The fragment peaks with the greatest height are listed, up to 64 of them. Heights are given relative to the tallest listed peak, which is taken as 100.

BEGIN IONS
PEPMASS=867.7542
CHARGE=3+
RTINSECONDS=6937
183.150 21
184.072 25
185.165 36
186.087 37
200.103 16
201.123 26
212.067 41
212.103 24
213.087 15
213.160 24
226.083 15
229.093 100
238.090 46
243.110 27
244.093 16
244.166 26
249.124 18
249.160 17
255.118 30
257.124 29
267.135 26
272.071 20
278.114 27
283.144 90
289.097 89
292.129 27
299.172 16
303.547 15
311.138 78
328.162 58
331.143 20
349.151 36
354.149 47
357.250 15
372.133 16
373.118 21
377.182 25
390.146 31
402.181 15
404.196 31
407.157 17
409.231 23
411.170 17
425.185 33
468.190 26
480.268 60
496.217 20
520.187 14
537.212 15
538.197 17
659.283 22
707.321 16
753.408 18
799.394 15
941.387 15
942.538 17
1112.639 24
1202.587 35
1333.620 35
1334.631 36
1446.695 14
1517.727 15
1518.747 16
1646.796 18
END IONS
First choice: NNVANALMQGAAIMGMNFHLVC(cam)PK [probable]
Molecular formula: C111H181N33O31S4
Precursor error: -2.9 ppm
Share of listed intensity explained: 30%
Cleavages seen: 8 of 23
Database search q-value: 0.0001
Precursor neutral mass: 2600.241 Da
Order taken from the database: A4-A12, G15-F18, H19-V21, P23-K24
Ion assignments: 200.103 [GAA internal]; 212.067 [b2-NH3]; 229.093 [b2]; 244.166 [y2]; 257.124 [ANA internal]; 299.172 [NAL internal]; 311.138 [b3-NH3]; 328.162 [b3]; 404.196 [y3]; 496.217 [b5-NH3]; 753.408 [y6]; 1202.587 [y10]; 1333.620 [y11]; 1334.631 [y11 iso1]; 1446.695 [y12]

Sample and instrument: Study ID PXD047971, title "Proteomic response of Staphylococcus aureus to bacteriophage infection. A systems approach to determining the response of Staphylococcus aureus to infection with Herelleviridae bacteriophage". The sample material stems from Staphylococcus aureus. Sample details: strain: SA191REV (sequence type 239); material: cells; medium: LB. Digestion: trypsin. Run on Q Exactive HF.